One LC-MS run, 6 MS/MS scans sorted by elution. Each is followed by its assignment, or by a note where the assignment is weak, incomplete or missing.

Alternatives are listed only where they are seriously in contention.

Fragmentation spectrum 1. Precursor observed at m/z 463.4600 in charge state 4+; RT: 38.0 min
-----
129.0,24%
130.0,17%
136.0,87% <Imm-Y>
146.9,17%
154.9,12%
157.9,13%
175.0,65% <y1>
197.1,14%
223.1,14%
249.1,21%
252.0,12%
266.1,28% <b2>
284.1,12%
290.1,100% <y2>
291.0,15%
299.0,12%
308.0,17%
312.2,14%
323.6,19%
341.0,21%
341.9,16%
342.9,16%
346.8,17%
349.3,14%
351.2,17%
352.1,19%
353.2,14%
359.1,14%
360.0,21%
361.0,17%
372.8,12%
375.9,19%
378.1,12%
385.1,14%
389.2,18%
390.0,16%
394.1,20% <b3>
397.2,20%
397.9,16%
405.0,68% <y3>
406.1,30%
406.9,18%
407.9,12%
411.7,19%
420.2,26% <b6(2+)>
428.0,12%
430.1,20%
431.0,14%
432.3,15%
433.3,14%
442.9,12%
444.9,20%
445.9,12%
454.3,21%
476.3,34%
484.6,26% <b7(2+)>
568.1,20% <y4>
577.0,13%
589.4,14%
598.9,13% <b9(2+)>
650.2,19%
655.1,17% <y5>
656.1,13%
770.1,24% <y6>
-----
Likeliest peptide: HQQHK(+43.01)HEIDSYDDR - 85%
Mods: carbamylation on K5 | Monoisotopic mass: 1849.8092 Da | Explained intensity: 37% | Cleavages seen: 10 of 13 | Protein's organism: Homo sapiens | Order not fixed by the main ion series: H1-Q2, H4-H6

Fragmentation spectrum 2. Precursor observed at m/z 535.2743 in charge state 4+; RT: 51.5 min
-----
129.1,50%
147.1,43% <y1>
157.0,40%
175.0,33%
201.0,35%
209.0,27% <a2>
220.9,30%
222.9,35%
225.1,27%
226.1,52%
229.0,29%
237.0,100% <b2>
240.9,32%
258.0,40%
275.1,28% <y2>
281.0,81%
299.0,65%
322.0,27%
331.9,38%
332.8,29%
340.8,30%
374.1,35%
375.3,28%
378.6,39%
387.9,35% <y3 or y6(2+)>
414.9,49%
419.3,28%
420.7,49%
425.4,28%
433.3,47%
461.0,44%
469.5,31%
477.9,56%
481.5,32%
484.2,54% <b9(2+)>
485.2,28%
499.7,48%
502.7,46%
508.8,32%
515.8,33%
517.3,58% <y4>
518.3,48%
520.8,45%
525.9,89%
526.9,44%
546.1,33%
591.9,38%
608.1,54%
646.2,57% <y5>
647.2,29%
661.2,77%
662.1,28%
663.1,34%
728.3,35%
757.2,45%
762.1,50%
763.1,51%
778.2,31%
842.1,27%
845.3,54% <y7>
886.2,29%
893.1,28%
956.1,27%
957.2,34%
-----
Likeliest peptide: VHSESDKAITPQAQEELQK - 90%
Mods: none | Monoisotopic mass: 2137.0651 Da | Explained intensity: 17% | Cleavages seen: 7 of 18 | Order not fixed by the main ion series: V1-H2, S3-I9, T10-Q12, A13-Q14, E16-L17

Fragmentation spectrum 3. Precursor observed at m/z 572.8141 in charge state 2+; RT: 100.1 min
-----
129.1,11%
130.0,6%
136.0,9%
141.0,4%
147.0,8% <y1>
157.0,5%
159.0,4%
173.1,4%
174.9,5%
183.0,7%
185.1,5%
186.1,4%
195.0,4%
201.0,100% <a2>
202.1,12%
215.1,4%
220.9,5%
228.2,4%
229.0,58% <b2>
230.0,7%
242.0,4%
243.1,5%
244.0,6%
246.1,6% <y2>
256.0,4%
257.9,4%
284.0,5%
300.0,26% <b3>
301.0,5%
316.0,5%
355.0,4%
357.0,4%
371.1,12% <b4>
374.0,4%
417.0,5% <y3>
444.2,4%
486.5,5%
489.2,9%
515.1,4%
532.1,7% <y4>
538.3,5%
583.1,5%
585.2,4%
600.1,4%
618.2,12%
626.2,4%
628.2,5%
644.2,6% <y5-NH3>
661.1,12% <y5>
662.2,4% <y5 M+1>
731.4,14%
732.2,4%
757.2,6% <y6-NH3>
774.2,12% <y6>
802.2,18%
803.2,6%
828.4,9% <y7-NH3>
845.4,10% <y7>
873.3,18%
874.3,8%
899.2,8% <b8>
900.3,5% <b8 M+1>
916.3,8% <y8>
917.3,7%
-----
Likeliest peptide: DLAALEDK(+43.01)VK - 85%
Mods: carbamylation on K8 | Monoisotopic mass: 1143.6136 Da | Explained intensity: 52% | Cleavages seen: 8 of 9 | Protein's organism: Homo sapiens | Order not fixed by the main ion series: D1-L2

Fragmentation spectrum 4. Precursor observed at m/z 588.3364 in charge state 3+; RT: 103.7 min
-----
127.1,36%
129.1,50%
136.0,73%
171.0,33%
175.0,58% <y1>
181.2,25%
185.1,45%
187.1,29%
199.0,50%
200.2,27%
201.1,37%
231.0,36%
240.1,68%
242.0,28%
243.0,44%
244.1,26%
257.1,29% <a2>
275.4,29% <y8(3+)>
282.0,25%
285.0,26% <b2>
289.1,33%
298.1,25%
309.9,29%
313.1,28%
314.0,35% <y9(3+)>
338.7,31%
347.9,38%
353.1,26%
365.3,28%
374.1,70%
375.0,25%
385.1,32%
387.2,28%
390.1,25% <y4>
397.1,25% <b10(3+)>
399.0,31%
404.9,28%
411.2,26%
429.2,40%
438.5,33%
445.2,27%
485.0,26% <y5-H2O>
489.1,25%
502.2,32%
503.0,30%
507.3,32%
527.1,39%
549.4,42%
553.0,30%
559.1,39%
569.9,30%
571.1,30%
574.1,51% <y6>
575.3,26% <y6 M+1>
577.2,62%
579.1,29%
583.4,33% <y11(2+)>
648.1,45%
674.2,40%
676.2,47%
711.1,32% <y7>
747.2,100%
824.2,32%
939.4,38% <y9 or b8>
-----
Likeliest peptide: K(+43.01)LNQALLDLHALGSAR - 85%
Mods: carbamylation on K1 | Monoisotopic mass: 1761.9850 Da | Explained intensity: 19% | Cleavages seen: 8 of 15 | Protein's organism: Homo sapiens | Order not fixed by the main ion series: K1-L2, N3-A5, A11-L12, G13-A15

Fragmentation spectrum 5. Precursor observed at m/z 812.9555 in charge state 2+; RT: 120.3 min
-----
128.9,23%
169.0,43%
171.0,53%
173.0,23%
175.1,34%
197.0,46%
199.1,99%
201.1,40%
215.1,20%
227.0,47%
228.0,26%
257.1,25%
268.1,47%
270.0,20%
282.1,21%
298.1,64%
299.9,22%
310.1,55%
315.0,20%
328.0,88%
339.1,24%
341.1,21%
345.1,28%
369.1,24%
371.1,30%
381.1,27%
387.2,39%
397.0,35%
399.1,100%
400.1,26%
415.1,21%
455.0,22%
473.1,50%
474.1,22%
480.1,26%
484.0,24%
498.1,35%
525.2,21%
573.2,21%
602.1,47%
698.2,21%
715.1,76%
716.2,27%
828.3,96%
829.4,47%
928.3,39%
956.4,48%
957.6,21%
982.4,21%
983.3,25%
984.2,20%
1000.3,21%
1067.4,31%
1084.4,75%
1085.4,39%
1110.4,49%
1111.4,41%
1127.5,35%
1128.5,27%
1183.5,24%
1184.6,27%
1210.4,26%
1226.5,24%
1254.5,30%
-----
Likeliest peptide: no confident match

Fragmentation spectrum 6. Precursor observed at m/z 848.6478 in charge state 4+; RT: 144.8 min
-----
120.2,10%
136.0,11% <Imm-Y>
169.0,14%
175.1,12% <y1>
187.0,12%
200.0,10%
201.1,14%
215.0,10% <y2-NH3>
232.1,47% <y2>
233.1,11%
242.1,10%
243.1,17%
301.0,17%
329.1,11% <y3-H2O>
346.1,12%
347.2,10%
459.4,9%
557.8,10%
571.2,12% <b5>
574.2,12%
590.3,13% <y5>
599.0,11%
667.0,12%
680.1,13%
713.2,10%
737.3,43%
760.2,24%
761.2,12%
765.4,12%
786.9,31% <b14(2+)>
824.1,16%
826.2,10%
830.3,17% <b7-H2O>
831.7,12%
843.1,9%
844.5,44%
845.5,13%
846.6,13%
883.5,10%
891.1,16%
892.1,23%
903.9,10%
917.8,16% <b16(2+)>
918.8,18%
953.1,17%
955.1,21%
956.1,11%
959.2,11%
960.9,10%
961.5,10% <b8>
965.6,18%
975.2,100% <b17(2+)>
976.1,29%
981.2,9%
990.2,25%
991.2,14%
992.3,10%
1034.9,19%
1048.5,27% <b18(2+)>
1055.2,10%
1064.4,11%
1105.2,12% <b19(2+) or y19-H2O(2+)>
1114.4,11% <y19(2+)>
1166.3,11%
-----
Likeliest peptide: GRFPLYNLGFGHNVDFNFLEVMSM(+15.99)ENN(+0.98)GR - 90%
Mods: oxidation on M24 and deamidation on N27 | Monoisotopic mass: 3390.5550 Da | Explained intensity: 32% | Cleavages seen: 10 of 28 | Protein's organism: Homo sapiens | Order not fixed by the main ion series: G1-L5, Y6-L8, G9-F10, G11-V14, D15-F16, L19-M24, E25-N27

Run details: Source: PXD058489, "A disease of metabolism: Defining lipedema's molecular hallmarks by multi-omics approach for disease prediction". Taxon: Homo sapiens. Experimental condition: run type: fraction series; material: subcutaneous adipose tissue; fraction: gel slice 1. enzyme=trypsin. The experiment used Orbitrap Fusion Lumos as its mass spectrometer. Fragment m/z values are accurate only to about 0.5.